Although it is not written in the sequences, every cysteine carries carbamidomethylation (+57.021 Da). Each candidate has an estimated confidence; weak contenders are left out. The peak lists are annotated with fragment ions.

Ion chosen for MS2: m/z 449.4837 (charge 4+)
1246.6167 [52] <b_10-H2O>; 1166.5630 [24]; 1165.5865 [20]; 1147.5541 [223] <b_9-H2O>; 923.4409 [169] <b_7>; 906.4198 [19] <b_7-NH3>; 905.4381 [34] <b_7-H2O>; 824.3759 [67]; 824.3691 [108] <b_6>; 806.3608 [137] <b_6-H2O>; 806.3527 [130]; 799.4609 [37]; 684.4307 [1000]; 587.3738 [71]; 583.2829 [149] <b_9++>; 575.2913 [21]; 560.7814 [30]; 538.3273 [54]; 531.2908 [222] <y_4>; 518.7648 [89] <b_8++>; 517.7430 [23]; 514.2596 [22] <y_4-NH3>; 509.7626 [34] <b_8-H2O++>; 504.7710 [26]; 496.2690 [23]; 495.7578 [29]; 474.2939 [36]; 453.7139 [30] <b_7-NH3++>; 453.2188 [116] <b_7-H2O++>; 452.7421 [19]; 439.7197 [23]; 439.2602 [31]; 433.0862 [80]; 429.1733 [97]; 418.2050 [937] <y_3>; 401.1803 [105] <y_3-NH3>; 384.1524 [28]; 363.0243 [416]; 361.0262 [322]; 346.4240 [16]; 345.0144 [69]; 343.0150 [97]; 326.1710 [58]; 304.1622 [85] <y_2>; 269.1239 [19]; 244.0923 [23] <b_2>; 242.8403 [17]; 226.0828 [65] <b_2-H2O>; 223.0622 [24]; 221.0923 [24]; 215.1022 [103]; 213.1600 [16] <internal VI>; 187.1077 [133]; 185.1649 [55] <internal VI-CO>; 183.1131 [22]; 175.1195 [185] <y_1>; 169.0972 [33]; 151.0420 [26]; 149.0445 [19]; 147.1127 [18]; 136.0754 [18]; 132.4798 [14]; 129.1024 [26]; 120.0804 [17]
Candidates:
- ENKWEHVIEVINER, 99%
Modified residues: none
Elemental formula: C79H123N23O25
Calculated mass: 1793.9060 Da
Precursor mass error: -0.2 ppm
Explained intensity: 46%
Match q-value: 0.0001
From protein: type I protein arginine methyltransferase (LOC113504193, A0A7E5WP84)
Location: 93-106
Taxon: Trichoplusia ni
Measured neutral mass: 1793.906 Da
Residues whose order the peaks leave open: E1-N2, K3-H6

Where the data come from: Species listed for the study: Spodoptera frugiperda and Trichoplusia ni. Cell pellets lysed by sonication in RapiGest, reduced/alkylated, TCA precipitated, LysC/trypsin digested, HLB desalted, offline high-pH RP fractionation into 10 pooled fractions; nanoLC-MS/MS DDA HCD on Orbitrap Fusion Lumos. Experimental condition: strain: High Five; material: cells; extract: tryptic peptides, high pH reversed-phase prefractionated; method: MaxQuant Andromeda peak list, HCD FTMS. Protein digestion was performed with trypsin. Note that fragments of known charge are reported as if singly charged.